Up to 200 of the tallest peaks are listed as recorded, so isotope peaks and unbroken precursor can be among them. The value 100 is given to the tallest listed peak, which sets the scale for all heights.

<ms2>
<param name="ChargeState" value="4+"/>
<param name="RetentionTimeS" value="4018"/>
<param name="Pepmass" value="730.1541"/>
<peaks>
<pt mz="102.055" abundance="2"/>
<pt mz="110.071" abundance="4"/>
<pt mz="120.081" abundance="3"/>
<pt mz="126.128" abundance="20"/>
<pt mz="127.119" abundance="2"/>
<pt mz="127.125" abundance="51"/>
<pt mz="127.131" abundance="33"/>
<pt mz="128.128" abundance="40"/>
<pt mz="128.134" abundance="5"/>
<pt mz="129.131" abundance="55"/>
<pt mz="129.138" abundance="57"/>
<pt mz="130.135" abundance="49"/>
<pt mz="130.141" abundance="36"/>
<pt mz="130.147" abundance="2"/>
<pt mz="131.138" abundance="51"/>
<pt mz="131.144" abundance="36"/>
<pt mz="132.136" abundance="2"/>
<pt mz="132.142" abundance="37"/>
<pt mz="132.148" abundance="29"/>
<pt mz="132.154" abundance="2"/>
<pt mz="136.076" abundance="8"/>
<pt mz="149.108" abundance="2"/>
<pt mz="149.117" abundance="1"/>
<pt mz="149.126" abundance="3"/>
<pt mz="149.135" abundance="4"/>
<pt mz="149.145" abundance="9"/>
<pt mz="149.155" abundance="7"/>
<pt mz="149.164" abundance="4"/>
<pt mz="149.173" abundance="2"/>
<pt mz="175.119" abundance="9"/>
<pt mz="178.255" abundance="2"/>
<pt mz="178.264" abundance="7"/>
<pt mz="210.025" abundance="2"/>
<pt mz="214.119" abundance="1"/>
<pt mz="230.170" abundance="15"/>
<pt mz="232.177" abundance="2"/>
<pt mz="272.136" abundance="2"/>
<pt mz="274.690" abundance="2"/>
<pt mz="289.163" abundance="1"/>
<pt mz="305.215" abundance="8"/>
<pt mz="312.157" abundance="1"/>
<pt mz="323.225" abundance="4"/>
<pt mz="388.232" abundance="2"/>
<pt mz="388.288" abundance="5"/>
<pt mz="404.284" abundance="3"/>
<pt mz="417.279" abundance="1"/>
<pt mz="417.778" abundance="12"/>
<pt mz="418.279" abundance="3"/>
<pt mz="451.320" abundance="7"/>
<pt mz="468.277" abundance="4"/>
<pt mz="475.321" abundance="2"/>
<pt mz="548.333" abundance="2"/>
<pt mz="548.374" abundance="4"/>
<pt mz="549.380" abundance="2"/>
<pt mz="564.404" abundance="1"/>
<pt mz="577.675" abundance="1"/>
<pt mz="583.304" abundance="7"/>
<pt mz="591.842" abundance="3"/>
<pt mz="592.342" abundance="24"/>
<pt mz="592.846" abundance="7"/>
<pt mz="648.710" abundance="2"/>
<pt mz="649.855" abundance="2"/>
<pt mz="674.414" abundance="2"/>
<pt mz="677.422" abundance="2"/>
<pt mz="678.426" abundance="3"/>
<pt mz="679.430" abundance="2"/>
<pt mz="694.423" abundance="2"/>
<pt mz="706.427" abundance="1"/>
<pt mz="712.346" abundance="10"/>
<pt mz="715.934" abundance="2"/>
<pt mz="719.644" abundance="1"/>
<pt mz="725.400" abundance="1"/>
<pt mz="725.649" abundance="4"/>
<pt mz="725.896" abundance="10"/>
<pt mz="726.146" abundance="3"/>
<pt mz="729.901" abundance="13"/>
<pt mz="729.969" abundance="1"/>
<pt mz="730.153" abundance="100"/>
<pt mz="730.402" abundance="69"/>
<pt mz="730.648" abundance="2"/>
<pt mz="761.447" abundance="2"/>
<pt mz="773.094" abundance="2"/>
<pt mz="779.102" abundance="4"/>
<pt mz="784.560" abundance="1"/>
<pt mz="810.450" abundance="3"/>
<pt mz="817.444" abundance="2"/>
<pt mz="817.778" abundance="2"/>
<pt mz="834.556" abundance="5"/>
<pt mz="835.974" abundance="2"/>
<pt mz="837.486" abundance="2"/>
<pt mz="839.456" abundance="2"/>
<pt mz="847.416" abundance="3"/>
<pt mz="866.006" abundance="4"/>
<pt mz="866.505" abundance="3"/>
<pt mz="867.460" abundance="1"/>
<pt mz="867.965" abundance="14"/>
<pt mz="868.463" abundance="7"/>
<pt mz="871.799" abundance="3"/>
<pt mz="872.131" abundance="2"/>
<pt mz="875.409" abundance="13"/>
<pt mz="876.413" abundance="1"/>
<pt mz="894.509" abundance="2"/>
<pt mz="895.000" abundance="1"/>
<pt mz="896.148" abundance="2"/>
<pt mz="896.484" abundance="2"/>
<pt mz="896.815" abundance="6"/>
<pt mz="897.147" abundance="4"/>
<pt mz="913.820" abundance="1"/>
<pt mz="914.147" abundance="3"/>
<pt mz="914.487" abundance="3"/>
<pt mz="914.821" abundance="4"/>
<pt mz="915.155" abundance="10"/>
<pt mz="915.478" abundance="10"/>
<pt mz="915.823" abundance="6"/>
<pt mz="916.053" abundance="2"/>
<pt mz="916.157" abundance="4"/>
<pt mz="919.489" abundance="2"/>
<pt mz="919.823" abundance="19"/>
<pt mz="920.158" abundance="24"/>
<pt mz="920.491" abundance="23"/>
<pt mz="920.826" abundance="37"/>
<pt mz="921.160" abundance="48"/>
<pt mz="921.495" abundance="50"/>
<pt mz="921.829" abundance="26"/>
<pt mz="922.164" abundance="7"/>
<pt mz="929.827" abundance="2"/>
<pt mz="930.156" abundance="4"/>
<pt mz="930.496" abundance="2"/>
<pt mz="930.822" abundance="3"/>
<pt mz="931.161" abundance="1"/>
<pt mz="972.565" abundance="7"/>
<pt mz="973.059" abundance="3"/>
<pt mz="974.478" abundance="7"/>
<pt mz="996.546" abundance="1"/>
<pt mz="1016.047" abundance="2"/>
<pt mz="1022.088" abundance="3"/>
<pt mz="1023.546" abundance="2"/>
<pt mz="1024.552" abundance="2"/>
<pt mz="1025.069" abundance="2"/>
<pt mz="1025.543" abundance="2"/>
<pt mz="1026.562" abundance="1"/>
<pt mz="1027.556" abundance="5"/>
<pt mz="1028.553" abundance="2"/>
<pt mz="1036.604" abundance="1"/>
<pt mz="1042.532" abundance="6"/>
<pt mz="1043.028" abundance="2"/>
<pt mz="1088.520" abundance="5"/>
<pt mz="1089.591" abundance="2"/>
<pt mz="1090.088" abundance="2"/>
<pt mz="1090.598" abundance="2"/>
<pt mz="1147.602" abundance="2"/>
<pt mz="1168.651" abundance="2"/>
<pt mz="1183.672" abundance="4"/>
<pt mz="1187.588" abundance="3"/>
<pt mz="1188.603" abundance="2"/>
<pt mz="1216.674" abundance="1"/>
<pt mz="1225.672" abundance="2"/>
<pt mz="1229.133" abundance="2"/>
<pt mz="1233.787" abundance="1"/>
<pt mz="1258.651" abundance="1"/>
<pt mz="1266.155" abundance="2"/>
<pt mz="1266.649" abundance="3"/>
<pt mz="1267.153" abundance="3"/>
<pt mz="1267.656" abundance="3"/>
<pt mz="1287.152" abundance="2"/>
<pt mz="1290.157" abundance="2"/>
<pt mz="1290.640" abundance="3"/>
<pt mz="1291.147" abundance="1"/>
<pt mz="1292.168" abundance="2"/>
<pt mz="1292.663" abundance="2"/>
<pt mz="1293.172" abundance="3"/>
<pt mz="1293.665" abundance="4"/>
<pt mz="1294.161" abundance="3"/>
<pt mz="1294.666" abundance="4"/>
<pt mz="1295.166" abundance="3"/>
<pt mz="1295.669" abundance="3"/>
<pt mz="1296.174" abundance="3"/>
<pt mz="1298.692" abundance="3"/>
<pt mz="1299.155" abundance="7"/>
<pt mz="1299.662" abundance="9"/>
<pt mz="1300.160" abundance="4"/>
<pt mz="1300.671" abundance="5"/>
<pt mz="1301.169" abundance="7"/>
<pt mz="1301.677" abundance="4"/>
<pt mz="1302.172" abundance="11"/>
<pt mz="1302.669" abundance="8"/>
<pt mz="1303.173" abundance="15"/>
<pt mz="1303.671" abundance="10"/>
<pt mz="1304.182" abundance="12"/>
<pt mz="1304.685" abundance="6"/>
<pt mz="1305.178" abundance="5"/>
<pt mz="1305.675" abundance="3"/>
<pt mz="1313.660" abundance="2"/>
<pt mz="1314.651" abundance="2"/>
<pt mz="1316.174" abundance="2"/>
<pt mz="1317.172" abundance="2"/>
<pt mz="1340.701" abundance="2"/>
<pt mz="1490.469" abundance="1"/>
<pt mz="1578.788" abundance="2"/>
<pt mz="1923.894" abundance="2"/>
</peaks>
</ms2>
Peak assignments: y1 +R (175.12), y2 +N (289.16), y4 +K[TMTpro]I (834.56), y4^2 (417.78), y6 +SD (1036.60), y7 +F (1183.67), y7^2 (592.34), y8 +D (1298.69), y8^2 (649.86), y9^2 +K[TMTpro] (866.01), y9^3 (577.68), y11^2 +NV (972.57), y11^3 (648.71), y12^2 +V (1022.09), y14^3 +EY (779.10), y15^2 +D (1225.67), y15^3 (817.44), b1 +[TMTpro]-Y (468.28), b2 +D (583.30), b3 +E (712.35), b4 +Y (875.41), b5 +V (974.48), b6 +N (1088.52), b7 +V (1187.59), b8^2 +K[TMTpro] (810.45), b9^2 +D (867.97), b12^2 +FSD (1042.53), b13^3 +K[TMTpro] (839.46), b15^3 +IN (915.16), y2-NH3 (272.14), a4 (847.42), prec-H2O^4 (725.65), prec-NH3^4 (725.90), prec^4 (730.15), int VN (214.12), int K[TMTpro]D (548.33), int NVK[TMTpro]D (761.45), imm. E (102.06), imm. F (120.08), imm. Y (136.08), cleaved tag (305.22), reporter ion (126.13), reporter ion (127.12), reporter ion (127.13), reporter ion (127.13), reporter ion (128.13), reporter ion (128.13), reporter ion (129.13), reporter ion (129.14), reporter ion (130.14), reporter ion (130.14), reporter ion (130.15), reporter ion (131.14), reporter ion (131.14), reporter ion (132.14), reporter ion (132.14), reporter ion (132.15), reporter ion (132.15), y4^2+i (418.28), y7^2+i (592.85), prec-NH3^4+i (726.15), prec^4+i (730.40), prec^4+2i (730.65), y15^3+i (817.78), y9^2+i (866.51), b9^2+i (868.46), b4+i (876.41), y11^2+i (973.06), b12^2+i (1043.03)
Sequence: [TMTpro]-YDEYVNVK[TMTpro]DFSDK[TMTpro]INR
Reliability: confident, 99%
Lower-ranked matches: nothing close
Chemical formula: C113[13C]21H208N26[15N]6O39; Calculated monoisotopic mass: 2916.5803 Da; Mass error: +2.4 ppm; Explained intensity: 59%; From protein: Programmed cell death 6-interacting protein (Pdcd6ip, Q9WU78); Organism: Mus musculus; Measured neutral mass: 2916.587 Da; Residues the ladder does not order: S11-D12

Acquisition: The sample was obtained from Mus musculus. Sample details: material: heart. Digestion of the proteins employed trypsin. The measurements used Orbitrap Fusion Lumos as the mass spectrometer and HCD for fragmentation.